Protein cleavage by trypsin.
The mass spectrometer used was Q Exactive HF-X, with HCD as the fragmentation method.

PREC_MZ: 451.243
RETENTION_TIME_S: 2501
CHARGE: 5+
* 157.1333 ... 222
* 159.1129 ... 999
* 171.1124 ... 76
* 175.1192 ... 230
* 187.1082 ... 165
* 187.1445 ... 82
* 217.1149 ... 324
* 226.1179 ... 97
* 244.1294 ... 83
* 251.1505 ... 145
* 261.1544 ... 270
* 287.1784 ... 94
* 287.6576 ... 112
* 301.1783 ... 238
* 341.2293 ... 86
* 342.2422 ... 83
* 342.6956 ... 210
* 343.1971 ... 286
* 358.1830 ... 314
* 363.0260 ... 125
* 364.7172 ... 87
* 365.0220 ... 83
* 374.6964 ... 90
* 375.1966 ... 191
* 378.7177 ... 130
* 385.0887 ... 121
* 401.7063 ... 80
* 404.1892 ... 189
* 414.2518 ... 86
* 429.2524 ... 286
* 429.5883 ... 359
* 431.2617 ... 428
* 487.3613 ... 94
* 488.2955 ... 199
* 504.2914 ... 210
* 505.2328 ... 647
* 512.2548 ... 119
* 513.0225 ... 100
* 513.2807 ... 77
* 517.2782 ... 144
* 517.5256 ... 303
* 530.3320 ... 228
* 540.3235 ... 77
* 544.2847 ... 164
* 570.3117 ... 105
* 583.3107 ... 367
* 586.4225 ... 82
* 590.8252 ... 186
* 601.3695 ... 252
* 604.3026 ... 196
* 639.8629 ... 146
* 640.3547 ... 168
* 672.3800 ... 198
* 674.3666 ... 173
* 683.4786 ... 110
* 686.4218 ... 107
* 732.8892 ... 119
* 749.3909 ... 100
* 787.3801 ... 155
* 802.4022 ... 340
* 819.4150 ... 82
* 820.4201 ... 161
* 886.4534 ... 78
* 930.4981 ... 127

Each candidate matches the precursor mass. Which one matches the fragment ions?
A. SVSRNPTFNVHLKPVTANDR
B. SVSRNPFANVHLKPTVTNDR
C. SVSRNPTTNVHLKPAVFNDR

(B)
Looking at matched b and y ions, we get 5 for A, 13 for B and 5 for C.

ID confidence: high, 99%
Fragment assignments: 159.1129: a2 | 175.1192: y1 | 187.1082: b2 | 358.1830: internal SRN | 401.7063: y7++ | 404.1892: y3 | 505.2328: y4 | 513.2807: y9-H2O++ | 544.2847: b5 | 570.3117: y15+++ | 590.8252: y10++ | 604.3026: y5 | 640.3547: y11++ | 732.8892: y13++ | 802.4022: y7 | 930.4981: y8